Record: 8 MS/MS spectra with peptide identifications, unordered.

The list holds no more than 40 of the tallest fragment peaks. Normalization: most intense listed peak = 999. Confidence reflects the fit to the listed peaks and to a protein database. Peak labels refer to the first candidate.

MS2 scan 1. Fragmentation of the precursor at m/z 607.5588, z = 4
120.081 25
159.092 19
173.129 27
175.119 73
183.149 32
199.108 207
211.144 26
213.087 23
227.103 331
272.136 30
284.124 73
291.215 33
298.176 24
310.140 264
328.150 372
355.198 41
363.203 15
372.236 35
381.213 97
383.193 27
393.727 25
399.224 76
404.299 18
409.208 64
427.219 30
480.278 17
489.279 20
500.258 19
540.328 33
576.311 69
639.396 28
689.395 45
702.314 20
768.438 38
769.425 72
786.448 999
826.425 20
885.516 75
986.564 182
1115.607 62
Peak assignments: 175.119 is y1 +R, 500.258 is y4 +STH, 702.314 is y6 +SD, 372.236 is b2 +[+144.1021]-VQ, 540.328 is b4 +PA, 639.396 is b5 +V, 159.092 is Imm-W
Shortlist:
#1 [+144.1021]-VQPAVMQSWLQEALSDSTHR: 90%
Modified residues: an iTRAQ 4-plex tag on the N-terminus
Theoretical neutral mass: 2426.2134 Da
Mass error: -3.0 ppm
Bonds covered: 6 of 19
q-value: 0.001
Protein: Conserved oligomeric Golgi complex subunit 2 (Cog2, Q921L5)
Location: 618-637

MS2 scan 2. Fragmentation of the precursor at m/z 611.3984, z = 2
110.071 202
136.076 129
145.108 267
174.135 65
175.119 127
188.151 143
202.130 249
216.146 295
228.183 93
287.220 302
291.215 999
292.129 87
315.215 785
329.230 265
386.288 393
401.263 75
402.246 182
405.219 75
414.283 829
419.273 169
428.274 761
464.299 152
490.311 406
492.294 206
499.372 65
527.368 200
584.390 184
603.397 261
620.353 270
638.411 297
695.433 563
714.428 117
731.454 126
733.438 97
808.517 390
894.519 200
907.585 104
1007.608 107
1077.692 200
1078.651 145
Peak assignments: 291.215 is y1 +K[+144.1021], 428.274 is y2 +H, 638.411 is y4 +PI, 695.433 is y5 +G, 808.517 is y6 +L, 907.585 is y7 +V, 202.130 is b1 +[+144.1021]-G, 315.215 is b2 +L, 414.283 is b3 +V, 527.368 is b4 +L, 584.390 is b5 +G, 174.135 is a1, 287.220 is a2, 386.288 is a3, 499.372 is a4, 110.071 is Imm-H, 145.108 is intact tag
Shortlist:
#1 [+144.1021]-GLVLGPIHK[+144.1021]: 99%
Modified residues: an iTRAQ 4-plex tag on the N-terminus and an iTRAQ 4-plex tag on K9
Theoretical neutral mass: 1220.7849 Da
Mass error: -2.1 ppm
Bonds covered: 7 of 8
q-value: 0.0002
Protein: Amino acid transporter heavy chain SLC3A2 (Slc3a2, P10852)
Location: 151-159

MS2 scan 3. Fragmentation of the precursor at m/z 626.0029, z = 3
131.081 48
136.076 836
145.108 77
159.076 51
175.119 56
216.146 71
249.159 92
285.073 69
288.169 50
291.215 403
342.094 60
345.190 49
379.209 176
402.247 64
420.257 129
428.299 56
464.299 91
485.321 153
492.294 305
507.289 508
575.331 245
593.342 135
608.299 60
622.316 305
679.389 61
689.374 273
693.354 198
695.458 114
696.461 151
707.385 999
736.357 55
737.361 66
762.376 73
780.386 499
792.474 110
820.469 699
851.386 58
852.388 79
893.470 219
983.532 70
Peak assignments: 291.215 is y1 +K[+144.1021], 420.257 is y2 +E, 507.289 is y3 +S, 622.316 is y4 +D, 693.354 is y5 +A, 780.386 is y6 +S, 893.470 is y7 +L, 216.146 is b1 +[+144.1021]-A, 379.209 is b2 +Y, 492.294 is b3 +L, 593.342 is b4 +T, 707.385 is b5 +N, 820.469 is b6 +L, 983.532 is b7 +Y, 402.247 is y2-H2O, 762.376 is y6-H2O, 575.331 is b4-H2O, 689.374 is b5-H2O, 464.299 is a3, 679.389 is a5, 792.474 is a6, 131.081 is internal-SA-CO, 159.076 is internal-SA, 136.076 is Imm-Y, 145.108 is intact tag
Shortlist:
#1 [+144.1021]-AYLTNLYLSADSEK[+144.1021]: 99%
Modified residues: an iTRAQ 4-plex tag on the N-terminus and an iTRAQ 4-plex tag on K14
Theoretical neutral mass: 1874.9869 Da
Mass error: -0.0 ppm
Bonds covered: 13 of 13
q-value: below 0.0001
Protein: Cytosolic 5'-nucleotidase 1B (Nt5c1b, Q91YE9)
Location: 382-395

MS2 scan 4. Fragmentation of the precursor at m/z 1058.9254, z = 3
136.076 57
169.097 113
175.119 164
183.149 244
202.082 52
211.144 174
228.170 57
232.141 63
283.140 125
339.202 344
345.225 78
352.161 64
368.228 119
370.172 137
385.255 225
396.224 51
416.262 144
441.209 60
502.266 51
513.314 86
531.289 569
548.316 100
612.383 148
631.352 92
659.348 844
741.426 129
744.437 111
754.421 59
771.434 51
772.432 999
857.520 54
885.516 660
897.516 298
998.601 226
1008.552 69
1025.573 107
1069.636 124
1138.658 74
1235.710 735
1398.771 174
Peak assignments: 175.119 is y1 +R, 385.255 is y3 +PL, 513.314 is y4 +Q, 612.383 is y5 +V, 741.426 is y6 +E, 897.516 is y8 +GV, 1025.573 is y9 +Q, 1138.658 is y10 +L, 1235.710 is y11 +P, 1398.771 is y12 +Y, 232.141 is b1 +[+144.1021]-S, 345.225 is b2 +L, 416.262 is b3 +A, 531.289 is b4 +D, 659.348 is b5 +Q, 772.432 is b6 +L, 885.516 is b7 +L, 998.601 is b8 +I, 1069.636 is b9 +A, 368.228 is y3-NH3, 1008.552 is y9-NH3, 754.421 is b6-H2O, 631.352 is a5, 744.437 is a6, 857.520 is a7, 169.097 is internal-AP, 183.149 is internal-PL-CO, 202.082 is internal-NS, 211.144 is internal-PL, 283.140 is internal-PAN, 339.202 is internal-PLQ, 370.172 is internal-PANS, 396.224 is internal-PLQG, 502.266 is internal-PLQY, 136.076 is Imm-Y
Shortlist:
#1 [+144.1021]-SLADQLLIAPANSPLQYPLQGVEVQPLR: 99%
Modified residues: an iTRAQ 4-plex tag on the N-terminus
Theoretical neutral mass: 3173.7570 Da
Mass error: -0.8 ppm
Bonds covered: 19 of 27
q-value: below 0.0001
Protein: Beta-1,4 N-acetylgalactosaminyltransferase 1 (B4galnt1, Q09200)
Location: 131-158

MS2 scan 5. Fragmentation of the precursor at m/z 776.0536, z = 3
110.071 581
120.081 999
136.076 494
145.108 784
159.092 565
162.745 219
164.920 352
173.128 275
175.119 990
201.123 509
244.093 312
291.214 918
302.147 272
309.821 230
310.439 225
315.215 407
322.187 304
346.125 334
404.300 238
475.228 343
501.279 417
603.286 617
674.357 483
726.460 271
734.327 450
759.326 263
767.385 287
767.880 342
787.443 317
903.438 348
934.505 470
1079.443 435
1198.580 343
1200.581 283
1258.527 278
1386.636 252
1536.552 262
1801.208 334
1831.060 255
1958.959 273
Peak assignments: 175.119 is y1 +R, 674.357 is y6, 787.443 is y7 +L, 934.505 is y8 +F, 475.228 is b3 +[+144.1021]-SQD, 603.286 is b4 +Q, 734.327 is b5 +M, 1079.443 is b8 +TED, 346.125 is internal-TED, 120.081 is Imm-F, 145.108 is intact tag
Shortlist:
#1 [+144.1021]-SQDQMTEDLSLFLGNNTIR: 90%
Modified residues: an iTRAQ 4-plex tag on the N-terminus
Theoretical neutral mass: 2325.1393 Da
Mass error: -0.1 ppm
Bonds covered: 8 of 18
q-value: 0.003
Protein: Zinc finger CCCH domain-containing protein 14 (Zc3h14, Q8BJ05)
Location: 43-61

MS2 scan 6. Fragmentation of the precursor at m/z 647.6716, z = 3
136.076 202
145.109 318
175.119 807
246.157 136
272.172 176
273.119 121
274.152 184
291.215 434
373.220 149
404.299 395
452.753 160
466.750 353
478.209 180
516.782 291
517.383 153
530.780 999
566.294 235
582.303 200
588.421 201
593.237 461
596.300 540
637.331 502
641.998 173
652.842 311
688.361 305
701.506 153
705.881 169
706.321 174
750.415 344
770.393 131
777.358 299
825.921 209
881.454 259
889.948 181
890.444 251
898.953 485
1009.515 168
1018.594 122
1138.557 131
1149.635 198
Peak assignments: 175.119 is y1 +R, 566.294 is y4 +YLD, 637.331 is y5 +A, 750.415 is y6 +L, 881.454 is y7 +M, 1009.515 is y8 +Q, 1138.557 is y9 +E, 705.881 is y10++ +K[+144.1021], 274.152 is b1 +[+144.1021]-E, 466.750 is b5++, 530.780 is b6++ +Q, 596.300 is b7++ +M, 652.842 is b8++ +L, 688.361 is b9++ +A, 273.119 is y2-NH3, 825.921 is y12-NH3++, 246.157 is a1, 641.998 is p-NH3+++, 136.076 is Imm-Y, 145.109 is intact tag
Shortlist:
#1 [+144.1021]-EQEK[+144.1021]EQMLAYLDR: 99%
Modified residues: an iTRAQ 4-plex tag on the N-terminus and an iTRAQ 4-plex tag on K4
Theoretical neutral mass: 1939.9917 Da
Mass error: +0.7 ppm
Bonds covered: 9 of 12
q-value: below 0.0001
Protein: Cilia- and flagella-associated protein 45 (Cfap45, Q9D9U9)
Location: 280-292

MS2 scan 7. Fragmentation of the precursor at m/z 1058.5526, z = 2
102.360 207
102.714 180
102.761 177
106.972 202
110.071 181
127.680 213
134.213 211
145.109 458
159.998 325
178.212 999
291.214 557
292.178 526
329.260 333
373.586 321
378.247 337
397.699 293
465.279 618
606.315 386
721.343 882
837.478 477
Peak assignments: 291.214 is y1 +K[+144.1021], 378.247 is y2 +S, 465.279 is y3 +S, 837.478 is y7, 292.178 is b1 +[+144.1021]-F, 606.315 is b3 +WQ, 721.343 is b4 +D, 145.109 is intact tag
Shortlist:
#1 [+144.1021]-FWQDLM[+15.9949]NIAGTTLSSK[+144.1021]: 90%
Modified residues: an iTRAQ 4-plex tag on the N-terminus, oxidation on M6 and an iTRAQ 4-plex tag on K16
Theoretical neutral mass: 2115.0914 Da
Mass error: -0.4 ppm
Bonds covered: 7 of 15
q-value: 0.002
Protein: T-complex protein 1 subunit beta (Cct2, P80314)
Location: 155-170

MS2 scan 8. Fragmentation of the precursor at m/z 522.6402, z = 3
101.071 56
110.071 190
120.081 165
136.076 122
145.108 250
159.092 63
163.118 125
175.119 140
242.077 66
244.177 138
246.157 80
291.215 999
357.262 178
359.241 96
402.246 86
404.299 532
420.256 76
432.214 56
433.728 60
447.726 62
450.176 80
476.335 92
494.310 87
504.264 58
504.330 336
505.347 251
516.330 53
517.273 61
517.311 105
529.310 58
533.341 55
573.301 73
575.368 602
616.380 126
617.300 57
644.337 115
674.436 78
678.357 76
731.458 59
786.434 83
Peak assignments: 291.215 is y1 +K[+144.1021], 404.299 is y2 +L, 505.347 is y3 +T, 244.177 is b1 +[+144.1021]-V, 357.262 is b2 +I, 504.330 is b3 +F, 575.368 is b4 +A, 674.436 is b5 +V, 731.458 is b6 +G, 616.380 is y4-NH3, 476.335 is a3, 101.071 is Imm-Q, 120.081 is Imm-F, 145.108 is intact tag
Shortlist:
#1 [+144.1021]-VIFAVGSDQTLK[+144.1021]: 99%
Modified residues: an iTRAQ 4-plex tag on the N-terminus and an iTRAQ 4-plex tag on K12
Theoretical neutral mass: 1564.9068 Da
Mass error: -5.1 ppm
Bonds covered: 9 of 11
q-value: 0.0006
Protein: Cilia- and flagella-associated protein 57 (Cfap57, Q9D180)
Location: 567-578

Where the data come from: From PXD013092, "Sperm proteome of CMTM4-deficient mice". The sample material stems from Mus musculus. The sample: material: sperm; itraq mix: Cmtm4 knockout and wild type. Cleavage enzyme: trypsin. The mass spectrometer used for acquisition was Q Exactive.